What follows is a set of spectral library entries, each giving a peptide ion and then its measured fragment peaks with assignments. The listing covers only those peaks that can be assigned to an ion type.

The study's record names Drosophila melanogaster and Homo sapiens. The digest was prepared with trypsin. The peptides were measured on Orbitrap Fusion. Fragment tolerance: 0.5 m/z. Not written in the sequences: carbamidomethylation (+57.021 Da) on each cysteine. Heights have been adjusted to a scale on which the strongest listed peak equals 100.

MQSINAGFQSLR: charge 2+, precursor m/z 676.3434
120.11 / 15 (imm(F))
175.09 / 23 (y1)
243.07 / 23 (b2-NH3)
260.10 / 62 (b2)
288.24 / 10 (y2)
329.11 / 35 (b3-H2O)
347.08 / 32 (b3)
375.25 / 17 (y3)
442.19 / 12 (b4-H2O)
503.24 / 15 (y4)
633.23 / 9 (y5-NH3)
645.33 / 11 (b6)
650.25 / 15 (y5)
667.37 / 8 (prec-H2O++)
707.31 / 55 (y6)
708.27 / 31 (y6 iso1)
778.34 / 34 (y7)
892.37 / 92 (y8)
893.39 / 61 (y8 iso1)
1005.43 / 28 (y9)
1006.41 / 21 (y9 iso1)
1075.47 / 9 (y10-NH3)
1092.47 / 100 (y10)
Estimated confidence: 0.99